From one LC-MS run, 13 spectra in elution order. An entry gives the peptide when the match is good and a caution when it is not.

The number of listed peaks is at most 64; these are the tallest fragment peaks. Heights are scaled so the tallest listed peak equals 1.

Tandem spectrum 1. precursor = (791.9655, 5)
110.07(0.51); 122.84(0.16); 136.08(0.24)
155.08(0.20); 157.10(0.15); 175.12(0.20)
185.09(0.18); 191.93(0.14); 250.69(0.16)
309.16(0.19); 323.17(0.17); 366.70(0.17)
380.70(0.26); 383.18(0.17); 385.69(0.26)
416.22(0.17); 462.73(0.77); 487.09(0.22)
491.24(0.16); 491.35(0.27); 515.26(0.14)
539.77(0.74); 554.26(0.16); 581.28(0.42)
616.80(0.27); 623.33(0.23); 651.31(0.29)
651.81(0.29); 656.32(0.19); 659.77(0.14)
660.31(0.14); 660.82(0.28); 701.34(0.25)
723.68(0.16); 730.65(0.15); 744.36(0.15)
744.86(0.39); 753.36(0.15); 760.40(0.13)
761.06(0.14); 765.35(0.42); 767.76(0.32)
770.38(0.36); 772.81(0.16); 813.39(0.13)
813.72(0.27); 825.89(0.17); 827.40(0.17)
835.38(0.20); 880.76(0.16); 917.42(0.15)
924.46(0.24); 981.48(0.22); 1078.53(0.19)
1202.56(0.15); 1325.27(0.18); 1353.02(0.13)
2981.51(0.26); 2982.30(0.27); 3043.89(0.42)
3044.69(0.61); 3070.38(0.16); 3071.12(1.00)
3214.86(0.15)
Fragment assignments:
y1 175.12
y4 554.26
y6 765.35
y6(2+) 383.18
b4 623.33
b5 760.40
b5(2+) 380.70
b6(2+) 416.22
b9(2+) 581.28
b10(2+) 616.80
b11(2+) 660.31
b13(2+) 753.36
b11-H2O(2+) 651.31
b13-H2O(2+) 744.36
internal PQHHVG 656.32
immonium H 110.07
immonium Y 136.08
b11-H2O(2+) 13C 651.81
Putative peptide: [TMTpro]-SGSSHASQDASVSY[Phospho]PQHHVGNLSPTSTSPNSYER
Probability: 45%
Could also be: [TMTpro]-SGSSHASQDASVSYPQHHVGNLSPTSTS[Phospho]PNSYER - 25%; [TMTpro]-SGSSHASQDASVSYPQHHVGNLSPTS[Phospho]TSPNSYER - 5%

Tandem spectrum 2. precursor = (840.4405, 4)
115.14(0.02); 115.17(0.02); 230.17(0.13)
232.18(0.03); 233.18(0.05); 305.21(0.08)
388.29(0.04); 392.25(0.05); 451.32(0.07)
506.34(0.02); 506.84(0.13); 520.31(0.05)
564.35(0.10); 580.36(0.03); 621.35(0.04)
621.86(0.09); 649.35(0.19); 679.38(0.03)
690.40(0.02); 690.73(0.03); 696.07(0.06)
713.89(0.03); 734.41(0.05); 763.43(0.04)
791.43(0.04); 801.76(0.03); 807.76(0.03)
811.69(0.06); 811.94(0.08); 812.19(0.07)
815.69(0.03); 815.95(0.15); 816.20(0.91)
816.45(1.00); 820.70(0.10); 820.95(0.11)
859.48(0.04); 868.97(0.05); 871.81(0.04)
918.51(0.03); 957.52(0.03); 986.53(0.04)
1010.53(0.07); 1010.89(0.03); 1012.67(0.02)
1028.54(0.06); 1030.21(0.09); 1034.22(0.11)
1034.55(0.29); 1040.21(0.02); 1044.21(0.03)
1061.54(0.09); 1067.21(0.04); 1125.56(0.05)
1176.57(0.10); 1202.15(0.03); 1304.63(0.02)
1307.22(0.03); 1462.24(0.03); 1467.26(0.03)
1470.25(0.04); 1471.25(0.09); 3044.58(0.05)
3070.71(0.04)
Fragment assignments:
y1 451.32
y2 580.36
y3 1012.67
y3(2+) 506.84
y4(2+) 564.35
y5(2+) 621.86
y6(2+) 679.38
b1 392.25
b2 520.31
b3 649.35
b5 859.48
y7-H3PO4(2+) 713.89
y8-H3PO4(2+) 763.43
a3 621.35
p-H3PO4(4+) 815.95
intact tag 305.21
Putative peptide: [TMTpro]-SQEPISNDQK[TMTpro]VS[Phospho]DDDK[TMTpro]EK[TMTpro]
Probability: 95%
Could also be: none close
Share of listed intensity explained: 20%
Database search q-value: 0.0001
Species: Mus musculus

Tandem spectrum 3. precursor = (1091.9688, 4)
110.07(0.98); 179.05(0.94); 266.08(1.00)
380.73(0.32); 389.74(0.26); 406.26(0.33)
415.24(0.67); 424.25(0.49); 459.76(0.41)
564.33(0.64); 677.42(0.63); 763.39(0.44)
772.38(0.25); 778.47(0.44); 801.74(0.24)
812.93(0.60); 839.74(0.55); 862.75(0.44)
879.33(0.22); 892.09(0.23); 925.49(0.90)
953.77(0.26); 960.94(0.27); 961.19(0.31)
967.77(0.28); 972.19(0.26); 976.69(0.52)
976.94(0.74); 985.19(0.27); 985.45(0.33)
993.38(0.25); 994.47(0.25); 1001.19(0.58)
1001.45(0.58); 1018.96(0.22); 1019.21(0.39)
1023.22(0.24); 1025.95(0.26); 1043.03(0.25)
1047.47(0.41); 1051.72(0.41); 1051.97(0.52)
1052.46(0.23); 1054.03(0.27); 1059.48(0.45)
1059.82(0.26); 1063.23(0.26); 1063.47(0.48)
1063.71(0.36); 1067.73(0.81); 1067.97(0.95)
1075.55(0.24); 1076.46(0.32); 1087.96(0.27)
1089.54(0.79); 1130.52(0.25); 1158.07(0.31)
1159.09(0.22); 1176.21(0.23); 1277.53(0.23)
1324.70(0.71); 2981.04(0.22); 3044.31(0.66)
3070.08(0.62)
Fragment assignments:
y1 179.05
y2 266.08
y7 879.33
y8 993.38
y11 1277.53
b1 406.26
b3 564.33
b4 677.42
b5 778.47
b11 1324.70
b14(2+) 812.93
b16(2+) 925.49
b18(2+) 1054.03
b19(2+) 1089.54
b20(2+) 1158.07
b20(3+) 772.38
b22(3+) 839.74
immonium H 110.07
Putative peptide: [TMTpro]-TASLTSASSVDGSRPQPC[Carbamidomethyl]AHSDS[Phospho]SEGMGQVNHTM[Oxidation]EVSC[Carbamidomethyl]
Probability: 35%
Could also be: [TMTpro]-TASLTSASSVDGSRPQPC[Carbamidomethyl]AHSDSS[Phospho]EGMGQVNHTM[Oxidation]EVSC[Carbamidomethyl] - 30%; [TMTpro]-TASLTSASSVDGSRPQPC[Carbamidomethyl]AHS[Phospho]DSSEGMGQVNHTM[Oxidation]EVSC[Carbamidomethyl] - 25%
Species: Mus musculus

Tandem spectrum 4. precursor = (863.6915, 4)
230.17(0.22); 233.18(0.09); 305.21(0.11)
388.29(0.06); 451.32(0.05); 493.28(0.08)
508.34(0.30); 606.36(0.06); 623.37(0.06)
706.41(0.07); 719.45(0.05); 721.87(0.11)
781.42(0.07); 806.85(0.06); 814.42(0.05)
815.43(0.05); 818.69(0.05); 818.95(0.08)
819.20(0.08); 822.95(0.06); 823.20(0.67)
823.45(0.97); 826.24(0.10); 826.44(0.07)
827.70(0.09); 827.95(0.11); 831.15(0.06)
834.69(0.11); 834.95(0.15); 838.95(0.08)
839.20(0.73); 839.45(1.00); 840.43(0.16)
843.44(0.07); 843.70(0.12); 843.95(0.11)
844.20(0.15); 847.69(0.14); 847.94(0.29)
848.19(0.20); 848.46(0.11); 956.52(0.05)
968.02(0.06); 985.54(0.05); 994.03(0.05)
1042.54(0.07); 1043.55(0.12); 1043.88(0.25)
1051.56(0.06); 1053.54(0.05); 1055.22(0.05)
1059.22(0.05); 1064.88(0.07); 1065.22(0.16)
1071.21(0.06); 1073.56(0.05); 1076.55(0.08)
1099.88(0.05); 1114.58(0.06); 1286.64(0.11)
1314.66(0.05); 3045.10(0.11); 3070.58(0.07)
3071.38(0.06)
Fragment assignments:
y1 451.32
y2 508.34
y3 623.37
b2 493.28
b3 606.36
b4 719.45
b6 985.54
b7 1114.58
b9 1286.64
b10(2+) 721.87
y4-CH4SO 706.41
y12-H3PO4(2+) 956.52
b13-H3PO4(2+) 840.43
p-H3PO4(4+) 839.20
p-CH4SO(4+) 847.69
intact tag 305.21
p-H3PO4(4+) 13C 839.45
p-CH4SO(4+) 13C 847.94
p-CH4SO(4+) 13C2 848.19
Putative peptide: [TMTpro]-GMIIEHEGDRPAS[Phospho]K[TMTpro]TEIEM[Oxidation]DGK[TMTpro]
Probability: 95%
Could also be: [TMTpro]-GMIIEHEGDRPASK[TMTpro]T[Phospho]EIEM[Oxidation]DGK[TMTpro] - 5%
Share of listed intensity explained: 41%
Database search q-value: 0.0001

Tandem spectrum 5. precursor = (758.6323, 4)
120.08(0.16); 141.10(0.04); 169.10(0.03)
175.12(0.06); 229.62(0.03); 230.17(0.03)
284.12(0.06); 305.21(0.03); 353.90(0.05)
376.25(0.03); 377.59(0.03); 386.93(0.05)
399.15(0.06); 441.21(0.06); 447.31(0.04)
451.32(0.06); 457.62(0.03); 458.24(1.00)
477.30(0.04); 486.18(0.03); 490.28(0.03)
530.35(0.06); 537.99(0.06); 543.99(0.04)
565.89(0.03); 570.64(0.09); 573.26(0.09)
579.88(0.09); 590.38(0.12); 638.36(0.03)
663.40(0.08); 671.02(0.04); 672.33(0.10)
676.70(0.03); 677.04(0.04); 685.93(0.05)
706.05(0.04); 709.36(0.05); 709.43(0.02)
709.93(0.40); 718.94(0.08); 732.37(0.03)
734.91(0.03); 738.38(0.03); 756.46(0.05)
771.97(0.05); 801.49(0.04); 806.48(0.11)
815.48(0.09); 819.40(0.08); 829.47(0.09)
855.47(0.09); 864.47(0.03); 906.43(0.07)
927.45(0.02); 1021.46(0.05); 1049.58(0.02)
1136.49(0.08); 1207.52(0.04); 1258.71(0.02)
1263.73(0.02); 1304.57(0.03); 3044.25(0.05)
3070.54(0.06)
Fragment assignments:
y1 175.12
y4 458.24
y4(2+) 229.62
y5 573.26
y6 672.33
y7 819.40
y8 906.43
y9 1021.46
y10 1136.49
y11 1207.52
y12 1304.57
b2(2+) 447.31
b7(2+) 734.91
b7(3+) 490.28
b10(2+) 864.47
b13(3+) 671.02
b14(3+) 709.36
b15(3+) 738.38
y4-NH3 441.21
b4-H3PO4(2+) 530.35
b5-H3PO4(2+) 579.88
b7-H3PO4(2+) 685.93
b9-H3PO4(2+) 771.97
b10-H3PO4(2+) 815.48
b10-H2O(2+) 855.47
internal PA-CO 141.10
internal PA 169.10
internal PAD 284.12
internal PADD 399.15
internal PADDS 486.18
immonium F 120.08
intact tag 305.21
Putative peptide: [TMTpro]-RK[TMTpro]PS[Phospho]VPDTASPADDSFVDPGER
Probability: 99%
Could also be: none close
Share of listed intensity explained: 59%
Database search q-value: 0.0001
Species: Mus musculus

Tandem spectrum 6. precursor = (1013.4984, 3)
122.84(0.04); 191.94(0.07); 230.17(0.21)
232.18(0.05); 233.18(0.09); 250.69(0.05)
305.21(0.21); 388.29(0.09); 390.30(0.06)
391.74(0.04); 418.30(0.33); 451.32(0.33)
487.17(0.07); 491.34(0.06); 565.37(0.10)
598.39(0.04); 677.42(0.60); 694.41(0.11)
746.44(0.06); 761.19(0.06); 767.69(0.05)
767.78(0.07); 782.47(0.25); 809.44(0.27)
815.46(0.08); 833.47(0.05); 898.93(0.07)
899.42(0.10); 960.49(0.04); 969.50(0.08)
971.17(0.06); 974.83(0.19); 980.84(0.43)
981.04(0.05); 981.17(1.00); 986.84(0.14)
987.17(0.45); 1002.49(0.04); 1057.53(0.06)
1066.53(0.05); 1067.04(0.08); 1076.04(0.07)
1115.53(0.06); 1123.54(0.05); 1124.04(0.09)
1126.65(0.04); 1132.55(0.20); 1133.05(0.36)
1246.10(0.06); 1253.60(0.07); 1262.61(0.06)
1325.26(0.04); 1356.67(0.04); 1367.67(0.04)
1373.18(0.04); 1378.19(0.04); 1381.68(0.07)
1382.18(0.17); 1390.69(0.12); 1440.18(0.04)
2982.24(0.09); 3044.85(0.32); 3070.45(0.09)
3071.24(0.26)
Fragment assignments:
y1 451.32
y3 677.42
y21(2+) 1115.53
b1 418.30
b2 565.37
b3 694.41
b4 809.44
b17(2+) 898.93
y4-H3PO4 746.44
y5-H3PO4 833.47
y21-H3PO4(2+) 1066.53
y22-H3PO4(2+) 1124.04
b22-H3PO4(2+) 1132.55
a1 390.30
p-H3PO4(3+) 980.84
intact tag 305.21
b17(2+) 13C 899.42
p-H3PO4(3+) 13C 981.17
y21-H3PO4(2+) 13C 1067.04
b22-H3PO4(2+) 13C 1133.05
Putative peptide: [TMTpro]-LFEDSGGNSGGSGGGGRPTLSS[Phospho]PEK[TMTpro]
Probability: 85%
Could also be: none close
Share of listed intensity explained: 52%
Species: Mus musculus

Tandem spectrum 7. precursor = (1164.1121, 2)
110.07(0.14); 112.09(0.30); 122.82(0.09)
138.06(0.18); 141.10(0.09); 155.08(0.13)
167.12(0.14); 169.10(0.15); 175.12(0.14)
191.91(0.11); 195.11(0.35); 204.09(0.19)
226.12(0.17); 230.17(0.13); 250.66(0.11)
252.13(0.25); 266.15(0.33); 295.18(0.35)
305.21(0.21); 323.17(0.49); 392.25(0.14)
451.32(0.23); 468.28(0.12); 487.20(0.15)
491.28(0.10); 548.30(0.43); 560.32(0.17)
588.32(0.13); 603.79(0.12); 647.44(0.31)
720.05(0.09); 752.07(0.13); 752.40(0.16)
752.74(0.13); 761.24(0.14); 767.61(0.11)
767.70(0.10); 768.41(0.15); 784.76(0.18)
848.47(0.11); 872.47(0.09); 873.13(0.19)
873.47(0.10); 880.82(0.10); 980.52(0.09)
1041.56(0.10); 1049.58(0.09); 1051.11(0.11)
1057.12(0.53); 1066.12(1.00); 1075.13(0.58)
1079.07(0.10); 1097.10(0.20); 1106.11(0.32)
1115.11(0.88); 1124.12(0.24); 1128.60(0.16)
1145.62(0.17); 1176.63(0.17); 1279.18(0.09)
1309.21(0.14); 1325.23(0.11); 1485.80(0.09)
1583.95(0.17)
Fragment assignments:
y1 451.32
y3 647.44
y6 1041.56
y10 1485.80
b1 392.25
y12-H3PO4 1583.95
b3-H3PO4 548.30
p-H3PO4(2+) 1115.11
immonium R-NH3 112.09
intact tag 305.21
Putative peptide: [TMTpro]-SSS[Phospho]PVTELTARS[Phospho]PVK[TMTpro]
Probability: 75%
Could also be: [TMTpro]-SS[Phospho]SPVTELTARS[Phospho]PVK[TMTpro] - 5%; [TMTpro]-SSS[Phospho]PVT[Phospho]ELTARSPVK[TMTpro] - 5%
Species: Mus musculus

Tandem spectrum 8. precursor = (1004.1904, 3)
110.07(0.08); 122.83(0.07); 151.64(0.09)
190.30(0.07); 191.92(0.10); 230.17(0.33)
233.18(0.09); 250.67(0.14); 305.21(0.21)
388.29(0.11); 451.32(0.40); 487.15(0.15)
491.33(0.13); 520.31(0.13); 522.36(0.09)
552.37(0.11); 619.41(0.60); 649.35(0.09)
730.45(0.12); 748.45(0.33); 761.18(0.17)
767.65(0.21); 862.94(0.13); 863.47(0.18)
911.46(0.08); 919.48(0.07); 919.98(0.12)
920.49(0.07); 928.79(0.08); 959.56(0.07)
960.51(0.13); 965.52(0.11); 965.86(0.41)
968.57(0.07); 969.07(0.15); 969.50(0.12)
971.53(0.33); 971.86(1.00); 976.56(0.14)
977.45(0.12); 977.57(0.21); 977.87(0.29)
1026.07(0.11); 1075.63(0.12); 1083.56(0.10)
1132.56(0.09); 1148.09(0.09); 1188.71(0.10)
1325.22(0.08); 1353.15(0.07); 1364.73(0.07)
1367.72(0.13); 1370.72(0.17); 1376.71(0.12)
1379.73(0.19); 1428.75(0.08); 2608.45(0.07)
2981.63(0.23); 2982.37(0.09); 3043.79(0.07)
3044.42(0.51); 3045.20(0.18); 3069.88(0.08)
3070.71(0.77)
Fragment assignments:
y1 451.32
y2 522.36
y3 619.41
y4 748.45
y5 863.47
y6 976.56
y7 1075.63
y8 1188.71
y12(2+) 968.57
y13(2+) 1026.07
b3 520.31
b4 649.35
y4-H2O 730.45
y12-H2O(2+) 959.56
b8-H3PO4 977.45
b12-H3PO4(2+) 862.94
b13-H3PO4(2+) 919.48
p-H3PO4(3+) 971.53
intact tag 305.21
b13-H3PO4(2+) 13C 919.98
y12(2+) 13C 969.07
p-H3PO4(3+) 13C 971.86
Putative peptide: [TMTpro]-GSAEGS[Phospho]SDEEGK[TMTpro]LVIDEPAK[TMTpro]
Probability: 55%
Could also be: [TMTpro]-GSAEGSS[Phospho]DEEGK[TMTpro]LVIDEPAK[TMTpro] - 40%
Species: Mus musculus

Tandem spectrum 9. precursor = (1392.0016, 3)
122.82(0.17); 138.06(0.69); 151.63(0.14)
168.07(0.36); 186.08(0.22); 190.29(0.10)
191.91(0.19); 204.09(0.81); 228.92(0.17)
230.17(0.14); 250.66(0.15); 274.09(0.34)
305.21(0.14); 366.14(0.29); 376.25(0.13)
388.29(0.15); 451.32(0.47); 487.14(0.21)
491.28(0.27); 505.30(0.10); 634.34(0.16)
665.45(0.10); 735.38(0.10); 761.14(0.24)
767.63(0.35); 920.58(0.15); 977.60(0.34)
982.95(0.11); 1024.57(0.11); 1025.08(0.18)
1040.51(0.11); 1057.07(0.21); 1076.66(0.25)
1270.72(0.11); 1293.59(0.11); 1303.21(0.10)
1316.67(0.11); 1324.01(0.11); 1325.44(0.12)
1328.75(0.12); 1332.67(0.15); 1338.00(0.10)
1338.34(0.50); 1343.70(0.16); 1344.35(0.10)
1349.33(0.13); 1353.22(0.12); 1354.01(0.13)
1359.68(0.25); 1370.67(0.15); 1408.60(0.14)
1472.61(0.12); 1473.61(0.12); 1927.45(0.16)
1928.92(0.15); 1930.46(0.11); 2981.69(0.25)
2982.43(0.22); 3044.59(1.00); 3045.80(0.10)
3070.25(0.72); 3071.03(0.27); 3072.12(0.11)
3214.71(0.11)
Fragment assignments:
y1 451.32
y3 665.45
y6 920.58
y7 977.60
y8 1076.66
y10 1328.75
b1 376.25
b2 505.30
b3 634.34
b4 735.38
b11 1472.61
b11-CH4SO 1408.60
b16-H3PO4(2+) 982.95
p-CH4SO(3+) 1370.67
intact tag 305.21
b11 13C 1473.61
Putative peptide: [TMTpro]-AEETGM[Oxidation]SSEDDGLPRS[Phospho]PPEM[Oxidation]SLLHDVGPGTTIK[TMTpro]
Probability: 80%
Could also be: none close

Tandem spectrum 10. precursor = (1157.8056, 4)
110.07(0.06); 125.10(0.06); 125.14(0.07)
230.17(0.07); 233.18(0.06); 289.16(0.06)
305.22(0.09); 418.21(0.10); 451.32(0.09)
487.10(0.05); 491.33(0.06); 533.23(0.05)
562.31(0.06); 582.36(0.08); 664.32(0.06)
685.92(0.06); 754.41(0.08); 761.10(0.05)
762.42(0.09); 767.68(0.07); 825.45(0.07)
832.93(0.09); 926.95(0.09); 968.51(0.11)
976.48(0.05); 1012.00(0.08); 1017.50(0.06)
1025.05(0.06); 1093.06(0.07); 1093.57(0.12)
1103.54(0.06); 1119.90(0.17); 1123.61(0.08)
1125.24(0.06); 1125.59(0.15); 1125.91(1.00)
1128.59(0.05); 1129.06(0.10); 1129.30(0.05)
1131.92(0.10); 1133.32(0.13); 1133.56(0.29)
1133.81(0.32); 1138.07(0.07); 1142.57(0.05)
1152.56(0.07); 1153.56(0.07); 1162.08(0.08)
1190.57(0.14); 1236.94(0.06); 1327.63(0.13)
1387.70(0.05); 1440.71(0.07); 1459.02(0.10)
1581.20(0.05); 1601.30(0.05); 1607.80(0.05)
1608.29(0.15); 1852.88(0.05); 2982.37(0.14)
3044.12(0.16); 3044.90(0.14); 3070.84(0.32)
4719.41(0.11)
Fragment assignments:
y1 451.32
y2 582.36
y4 754.41
y5 825.45
y7(2+) 685.92
b7 1123.61
b7(2+) 562.31
b12(2+) 832.93
b15(2+) 976.48
b16(2+) 1012.00
y14-H3PO4(2+) 1093.06
p-H3PO4(4+) 1133.32
p-NH3(4+) 1153.56
immonium H 110.07
intact tag 305.22
y14-H3PO4(2+) 13C 1093.57
p-H3PO4(4+) 13C 1133.56
p-H3PO4(4+) 13C2 1133.81
Putative peptide: [TMTpro]-REFITGDVEPTDAESAWHS[Phospho]ENEEEDK[TMTpro]LAGDMK[TMTpro]
Probability: 90%
Could also be: none close
Share of listed intensity explained: 28%
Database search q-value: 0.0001
Species: Mus musculus

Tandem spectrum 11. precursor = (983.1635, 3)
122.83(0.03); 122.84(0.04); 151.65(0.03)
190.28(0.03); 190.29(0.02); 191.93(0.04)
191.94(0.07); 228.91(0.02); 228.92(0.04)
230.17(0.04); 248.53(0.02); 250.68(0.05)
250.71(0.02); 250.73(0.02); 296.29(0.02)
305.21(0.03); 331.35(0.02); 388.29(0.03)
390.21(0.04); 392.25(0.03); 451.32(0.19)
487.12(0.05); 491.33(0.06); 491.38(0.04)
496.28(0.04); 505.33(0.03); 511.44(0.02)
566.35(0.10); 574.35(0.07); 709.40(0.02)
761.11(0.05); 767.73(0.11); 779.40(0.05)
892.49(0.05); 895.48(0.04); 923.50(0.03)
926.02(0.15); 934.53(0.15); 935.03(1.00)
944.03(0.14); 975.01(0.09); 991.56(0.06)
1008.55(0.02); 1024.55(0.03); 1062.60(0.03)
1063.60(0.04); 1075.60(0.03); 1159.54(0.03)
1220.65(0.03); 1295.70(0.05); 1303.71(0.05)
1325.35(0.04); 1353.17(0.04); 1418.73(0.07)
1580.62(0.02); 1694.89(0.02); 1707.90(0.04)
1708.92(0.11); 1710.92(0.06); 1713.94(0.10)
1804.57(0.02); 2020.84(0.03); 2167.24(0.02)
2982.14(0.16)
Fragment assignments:
y8 895.48
y9 1008.55
y11 1220.65
b4 779.40
b5 892.49
b6 991.56
b7 1062.60
intact tag 305.21
Putative peptide: [TMTpro]-TC[Carbamidomethyl]NVLVALEQQS[Phospho]PDIAQGVHLDR
Probability: 90%
Could also be: none close
Share of listed intensity explained: 7%
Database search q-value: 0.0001
Species: Mus musculus

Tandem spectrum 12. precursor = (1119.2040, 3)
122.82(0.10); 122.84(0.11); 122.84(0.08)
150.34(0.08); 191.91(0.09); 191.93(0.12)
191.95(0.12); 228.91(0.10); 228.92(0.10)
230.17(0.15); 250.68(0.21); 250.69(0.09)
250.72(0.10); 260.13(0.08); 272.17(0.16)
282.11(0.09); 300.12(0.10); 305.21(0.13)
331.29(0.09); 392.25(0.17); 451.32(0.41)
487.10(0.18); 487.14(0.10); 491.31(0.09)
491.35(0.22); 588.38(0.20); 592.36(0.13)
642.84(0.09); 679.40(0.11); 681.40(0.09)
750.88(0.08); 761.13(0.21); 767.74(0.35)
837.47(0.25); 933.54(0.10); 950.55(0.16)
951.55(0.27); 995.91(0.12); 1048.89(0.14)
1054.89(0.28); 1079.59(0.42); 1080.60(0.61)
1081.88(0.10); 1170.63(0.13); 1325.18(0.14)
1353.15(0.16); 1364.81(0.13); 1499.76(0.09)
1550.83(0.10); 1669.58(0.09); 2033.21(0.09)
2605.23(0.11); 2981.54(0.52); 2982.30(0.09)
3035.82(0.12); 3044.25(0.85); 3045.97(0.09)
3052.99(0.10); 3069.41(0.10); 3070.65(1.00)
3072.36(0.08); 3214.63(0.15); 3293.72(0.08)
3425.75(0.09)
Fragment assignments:
y1 451.32
y2 588.38
b1 392.25
b3 592.36
b4 679.40
b6 837.47
b7 950.55
b8 1079.59
intact tag 305.21
Putative peptide: [TMTpro]-SSLSASLEPDSLGLGSANSS[Phospho]QDS[Phospho]LHK[TMTpro]
Probability: 10%
Could also be: [TMTpro]-SSLSASLEPDS[Phospho]LGLGS[Phospho]ANSSQDSLHK[TMTpro] - 10%; [TMTpro]-SSLSASLEPDSLGLGSANS[Phospho]S[Phospho]QDSLHK[TMTpro] - 10%; [TMTpro]-SSLSASLEPDS[Phospho]LGLGSANSS[Phospho]QDSLHK[TMTpro] - 10%

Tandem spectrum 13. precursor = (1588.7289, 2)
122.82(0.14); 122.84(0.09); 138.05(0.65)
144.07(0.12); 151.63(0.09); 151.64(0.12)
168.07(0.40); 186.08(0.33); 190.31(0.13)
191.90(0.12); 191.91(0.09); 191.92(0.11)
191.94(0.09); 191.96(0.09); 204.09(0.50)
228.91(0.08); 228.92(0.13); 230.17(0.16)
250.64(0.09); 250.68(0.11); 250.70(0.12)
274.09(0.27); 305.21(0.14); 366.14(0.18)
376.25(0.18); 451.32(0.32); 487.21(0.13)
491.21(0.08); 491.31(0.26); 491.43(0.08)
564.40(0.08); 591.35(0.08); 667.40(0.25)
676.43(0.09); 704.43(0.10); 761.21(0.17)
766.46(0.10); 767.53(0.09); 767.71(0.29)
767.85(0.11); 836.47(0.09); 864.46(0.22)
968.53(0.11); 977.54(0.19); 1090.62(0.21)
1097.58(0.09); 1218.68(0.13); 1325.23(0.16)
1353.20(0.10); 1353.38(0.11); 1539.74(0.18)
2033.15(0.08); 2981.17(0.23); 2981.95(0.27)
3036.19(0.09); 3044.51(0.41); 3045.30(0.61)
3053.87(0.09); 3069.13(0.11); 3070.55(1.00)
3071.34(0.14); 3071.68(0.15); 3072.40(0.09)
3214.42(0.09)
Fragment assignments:
y1 451.32
y3 667.40
y4 766.46
y6 968.53
y7 1097.58
b1 376.25
b4 591.35
b5 704.43
b6 864.46
b7 977.54
b8 1090.62
b10 1218.68
a6 836.47
p-H3PO4(2+) 1539.74
intact tag 305.21
Putative peptide: [TMTpro]-ATGGLC[Carbamidomethyl]LLGAYADS[Phospho]DDDESDVSEK[TMTpro]
Probability: 60%
Could also be: [TMTpro]-ATGGLC[Carbamidomethyl]LLGAY[Phospho]ADSDDDESDVSEK[TMTpro] - 40%
Species: Mus musculus

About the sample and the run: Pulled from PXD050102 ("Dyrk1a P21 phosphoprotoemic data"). The material is from Mus musculus. The sample: material: whole brain; time: postnatal day 21; extract: phosphopeptide immunoaffinity enrichment. Protein cleavage by trypsin. Tandem mass spectra were obtained on Orbitrap Fusion by means of HCD fragmentation.